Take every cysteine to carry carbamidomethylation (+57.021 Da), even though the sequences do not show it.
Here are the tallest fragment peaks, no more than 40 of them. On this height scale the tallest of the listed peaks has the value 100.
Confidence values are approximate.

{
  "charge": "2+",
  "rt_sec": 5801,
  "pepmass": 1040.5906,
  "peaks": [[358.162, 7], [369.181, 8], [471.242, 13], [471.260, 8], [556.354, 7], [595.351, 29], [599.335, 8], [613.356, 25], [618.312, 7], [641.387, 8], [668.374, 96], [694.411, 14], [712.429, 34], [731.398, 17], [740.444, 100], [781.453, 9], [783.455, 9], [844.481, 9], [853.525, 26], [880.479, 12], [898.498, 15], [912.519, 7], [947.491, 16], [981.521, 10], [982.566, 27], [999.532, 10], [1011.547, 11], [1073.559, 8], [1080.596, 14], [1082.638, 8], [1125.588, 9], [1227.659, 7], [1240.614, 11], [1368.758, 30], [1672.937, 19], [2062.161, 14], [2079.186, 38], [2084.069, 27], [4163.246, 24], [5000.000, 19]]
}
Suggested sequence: ADLLSLVDATVEIPQAGVIR, 90%
Elemental formula: C92H158N24O30; Monoisotopic mass: 2079.1576 Da; Bonds covered: 7 of 19; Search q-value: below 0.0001
Interpreted peaks:
  595.351 b6-H2O
  613.356 b6
  694.411 b7-H2O
  712.429 b7
  740.444 y7
  853.525 y8
  880.479 b9-H2O
  898.498 b9
  981.521 b10-H2O
  982.566 y9
  999.532 b10
  1080.596 b11-H2O
  1227.659 b12
  1368.758 y13

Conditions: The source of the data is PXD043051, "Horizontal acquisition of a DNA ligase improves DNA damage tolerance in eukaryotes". Sample source (organism): Adineta vaga. Experimental condition: material: whole animal soluble protein extract. Digestion: trypsin. MS/MS acquired on timsTOF Pro.